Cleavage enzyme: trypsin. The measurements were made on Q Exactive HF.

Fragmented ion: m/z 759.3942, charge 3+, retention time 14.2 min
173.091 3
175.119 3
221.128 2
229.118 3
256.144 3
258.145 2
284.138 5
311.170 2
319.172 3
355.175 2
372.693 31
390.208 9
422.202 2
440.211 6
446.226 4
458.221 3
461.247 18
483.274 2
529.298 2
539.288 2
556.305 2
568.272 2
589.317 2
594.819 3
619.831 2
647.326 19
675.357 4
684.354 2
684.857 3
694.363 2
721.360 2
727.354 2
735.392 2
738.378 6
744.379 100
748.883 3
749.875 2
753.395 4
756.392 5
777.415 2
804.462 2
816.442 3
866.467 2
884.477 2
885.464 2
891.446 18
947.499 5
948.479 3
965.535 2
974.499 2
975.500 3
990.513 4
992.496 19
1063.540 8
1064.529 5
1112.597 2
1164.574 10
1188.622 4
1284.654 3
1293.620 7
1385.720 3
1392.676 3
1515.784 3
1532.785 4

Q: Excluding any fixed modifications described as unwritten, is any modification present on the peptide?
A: No reportable modification.

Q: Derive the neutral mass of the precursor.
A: 2275.161 Da = 3 × (m/z − 1.00728).

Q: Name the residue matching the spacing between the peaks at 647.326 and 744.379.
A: For a gap of 97.053, the match is proline (P), with residue mass 97.053.

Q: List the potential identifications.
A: EAKEQGLKVETATFPWAASGR
Probability correct: 99%

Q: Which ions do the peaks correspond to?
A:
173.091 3 a2
175.119 3 y1
221.128 2 n/a
229.118 3 VE internal
256.144 3 PW-28 internal
258.145 2 KE internal
284.138 5 PW internal
311.170 2 b3-18
319.172 3 y3
355.175 2 PWA internal
372.693 31 y7(2+)
390.208 9 y4
422.202 2 n/a
440.211 6 b4-18
446.226 4 y8(2+)
458.221 3 b4
461.247 18 y5
483.274 2 b9-18(2+)
529.298 2 n/a
539.288 2 n/a
556.305 2 n/a
568.272 2 b5-18
589.317 2 n/a
594.819 3 n/a
619.831 2 n/a
647.326 19 y6
675.357 4 n/a
684.354 2 b13-18(2+)
684.857 3 b13-17(2+)
694.363 2 n/a
721.360 2 n/a
727.354 2 y7-17
735.392 2 n/a
738.378 6 b7-18
744.379 100 y7
748.883 3 n/a
749.875 2 n/a
753.395 4 parent-18(3+)
756.392 5 b7
777.415 2 n/a
804.462 2 n/a
816.442 3 n/a
866.467 2 b8-18
884.477 2 b8
885.464 2 n/a
891.446 18 y8
947.499 5 n/a
948.479 3 n/a
965.535 2 b9-18
974.499 2 y18(2+)
975.500 3 n/a
990.513 4 n/a
992.496 19 y9
1063.540 8 y10
1064.529 5 n/a
1112.597 2 b10
1164.574 10 y11
1188.622 4 n/a
1284.654 3 n/a
1293.620 7 y12
1385.720 3 b13
1392.676 3 y13
1515.784 3 b14-17
1532.785 4 b14